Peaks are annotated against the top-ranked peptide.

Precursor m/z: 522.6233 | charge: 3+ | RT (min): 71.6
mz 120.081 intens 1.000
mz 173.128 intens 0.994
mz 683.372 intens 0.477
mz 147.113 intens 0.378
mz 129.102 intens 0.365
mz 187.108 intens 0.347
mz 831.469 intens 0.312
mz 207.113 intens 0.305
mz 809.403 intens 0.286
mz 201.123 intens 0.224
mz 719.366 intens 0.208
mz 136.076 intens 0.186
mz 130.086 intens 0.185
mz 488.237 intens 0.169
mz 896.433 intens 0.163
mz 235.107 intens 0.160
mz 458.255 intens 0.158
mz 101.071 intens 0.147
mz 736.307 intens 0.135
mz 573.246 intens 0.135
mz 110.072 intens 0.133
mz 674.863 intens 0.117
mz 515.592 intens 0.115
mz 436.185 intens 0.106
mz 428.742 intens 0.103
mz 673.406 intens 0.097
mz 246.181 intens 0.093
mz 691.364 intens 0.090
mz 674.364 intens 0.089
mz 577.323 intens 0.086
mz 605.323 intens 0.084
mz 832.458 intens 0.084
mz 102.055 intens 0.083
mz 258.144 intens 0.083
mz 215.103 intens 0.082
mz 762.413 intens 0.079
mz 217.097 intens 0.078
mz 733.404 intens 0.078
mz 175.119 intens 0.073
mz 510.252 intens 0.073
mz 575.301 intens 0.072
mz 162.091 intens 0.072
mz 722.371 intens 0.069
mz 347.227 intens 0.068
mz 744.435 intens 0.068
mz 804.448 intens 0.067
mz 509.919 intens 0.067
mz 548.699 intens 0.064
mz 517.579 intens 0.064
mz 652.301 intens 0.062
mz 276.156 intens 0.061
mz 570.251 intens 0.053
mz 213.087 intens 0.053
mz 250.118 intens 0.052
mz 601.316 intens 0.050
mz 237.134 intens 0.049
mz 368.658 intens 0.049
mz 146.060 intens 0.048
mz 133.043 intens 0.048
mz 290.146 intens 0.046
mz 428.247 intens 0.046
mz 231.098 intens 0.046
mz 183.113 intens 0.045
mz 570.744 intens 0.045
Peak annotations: 173.128 a2, 683.372 y11++, 147.113 y1, 129.102 y1-H2O, 201.123 b2, 136.076 imm. Y, 130.086 y1-NH3, 458.255 y4-H2O, 674.863 y11-NH3++, 246.181 y2, 691.364 y6, 674.364 y11-H2O++, 577.323 y5, 102.055 imm. E, 762.413 b6, 347.227 y3, 804.448 y7, 601.316 b10-H2O++, 183.113 b2-H2O
Proposed peptide: TVIRYELNTETVK (99%)
Mods: none; Calculated mass: 1564.8461 Da; Precursor error: +1.3 ppm; Explained intensity: 40%; Backbone bonds with an ion: 7 of 12; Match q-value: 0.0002; Observed mass: 1564.848 Da; Residues whose order the peaks leave open: T1-V2, I3-E6, T9-E10
Probable second peptide in the scan: FSSFEEAVK, 2+, precursor 522.26. Ions: 235.107 b2, 575.301 y5, 722.371 y6, 809.403 y7, 896.433 y8

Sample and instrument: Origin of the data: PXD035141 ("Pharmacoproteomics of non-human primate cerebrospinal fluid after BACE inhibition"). The sample was prepared from Macaca mulatta. Peptides were produced with trypsin as the protease. The instrument in this experiment was Q Exactive; ions were fragmented by HCD.